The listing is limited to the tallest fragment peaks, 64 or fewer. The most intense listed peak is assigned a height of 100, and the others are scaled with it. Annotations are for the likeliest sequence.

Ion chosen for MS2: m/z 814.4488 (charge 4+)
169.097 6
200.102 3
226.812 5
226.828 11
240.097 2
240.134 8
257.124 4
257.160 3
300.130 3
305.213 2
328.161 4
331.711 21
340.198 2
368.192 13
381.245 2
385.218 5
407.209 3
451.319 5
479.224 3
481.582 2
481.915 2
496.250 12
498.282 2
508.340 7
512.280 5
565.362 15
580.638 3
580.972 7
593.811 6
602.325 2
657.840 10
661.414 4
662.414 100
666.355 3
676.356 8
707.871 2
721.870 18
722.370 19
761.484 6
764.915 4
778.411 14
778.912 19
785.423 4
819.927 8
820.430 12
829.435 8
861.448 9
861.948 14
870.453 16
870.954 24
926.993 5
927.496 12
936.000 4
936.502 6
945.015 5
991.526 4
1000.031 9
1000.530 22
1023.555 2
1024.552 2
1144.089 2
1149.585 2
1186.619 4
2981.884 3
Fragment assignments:
- y1, 451.319
- y2, 508.340
- y3, 565.362
- y4, 662.414
- y4²⁺, 331.711
- y5, 761.484
- y5²⁺, 381.245
- b4, 676.356
- b5²⁺, 407.209
- b7, 1023.555
- b7²⁺, 512.280
- b8, 1186.619
- b8²⁺, 593.811
- b9²⁺, 657.840
- b10²⁺, 721.870
- b11²⁺, 778.411
- b14²⁺, 936.000
- b15²⁺, 1000.031
- b12-H2O²⁺, 819.927
- b13-H2O²⁺, 870.453
- b13-NH3²⁺, 870.954
- b14-H2O²⁺, 926.993
- b14-NH3²⁺, 927.496
- b15-NH3²⁺, 991.526
- internal-PA, 169.097
- internal-AQ, 200.102
- internal-PAA, 240.134
- internal-QQ, 257.124
- internal-AQQ, 328.161
- internal-QPAA, 368.192
- internal-PAAQQ, 496.250
- tag ion, 305.213
- b10²⁺ iso1, 722.370
- b11²⁺ iso1, 778.912
- b12-H2O²⁺ iso1, 820.430
- b14²⁺ iso1, 936.502
- b15²⁺ iso1, 1000.530
- b7 iso1, 1024.552
ID: [TMTpro]-GEGQHPLYQQLTTLQPAAQQVPGGK[TMTpro]
ID confidence: firm
Monoisotopic mass: 3253.7705 Da
Precursor error: -1.3 ppm
Intensity explained: 80%
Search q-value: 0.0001
Source protein: Glutathione peroxidase (btuE, Q6MQX6)
Protein positions: 100-124
Neutral mass: 3253.766 Da

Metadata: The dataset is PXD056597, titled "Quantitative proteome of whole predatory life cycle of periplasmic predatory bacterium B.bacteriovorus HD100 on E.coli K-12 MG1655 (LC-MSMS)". Derived from Bdellovibrio bacteriovorus HD100. The sample: strain: HD100 and K-12 MG1655; material: cell pellet; genotype: wild type; medium: Ca/HEPES buffer. Digestion enzyme: trypsin. Instrument: Orbitrap Fusion Lumos.